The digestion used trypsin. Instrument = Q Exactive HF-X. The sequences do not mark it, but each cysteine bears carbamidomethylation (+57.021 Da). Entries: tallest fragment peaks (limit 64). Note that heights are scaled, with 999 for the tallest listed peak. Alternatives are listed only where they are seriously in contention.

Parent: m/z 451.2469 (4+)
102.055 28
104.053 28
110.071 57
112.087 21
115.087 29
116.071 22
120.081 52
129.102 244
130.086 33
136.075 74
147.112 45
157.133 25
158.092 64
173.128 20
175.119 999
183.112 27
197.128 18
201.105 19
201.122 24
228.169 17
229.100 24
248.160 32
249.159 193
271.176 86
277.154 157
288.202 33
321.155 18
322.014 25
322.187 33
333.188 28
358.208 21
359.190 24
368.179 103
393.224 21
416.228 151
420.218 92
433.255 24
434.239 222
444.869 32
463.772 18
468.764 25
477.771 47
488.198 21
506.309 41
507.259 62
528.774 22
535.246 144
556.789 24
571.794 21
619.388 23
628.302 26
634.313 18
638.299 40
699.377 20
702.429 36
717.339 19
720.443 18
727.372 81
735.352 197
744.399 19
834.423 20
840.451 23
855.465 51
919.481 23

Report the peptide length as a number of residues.
15 amino acid residues.

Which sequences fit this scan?
LNEREVVKVPMMQTK (prob. 99%)

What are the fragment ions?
[(147.112, "y1 +K"), (248.160, "y2 +T"), (507.259, "y4 +MQ"), (638.299, "y5 +M"), (735.352, "y6 +P"), (368.179, "y6(2+)"), (834.423, "y7 +V"), (840.451, "b7"), (129.102, "y1-18"), (130.086, "y1-17"), (116.071, "y2-17(2+)"), (358.208, "y3-18"), (359.190, "y3-17"), (717.339, "y6-18"), (102.055, "imm. E"), (104.053, "imm. M"), (112.087, "imm. R-17")]
Apparently also in the isolation window: IAIHALTVDSGTR, charge 3, m/z 451.92; its peaks: y1 175.119, y3 333.188, y4 420.218, b5 506.309, y5 535.246, b6 619.388, y6 634.313, b7 720.443, y9 919.481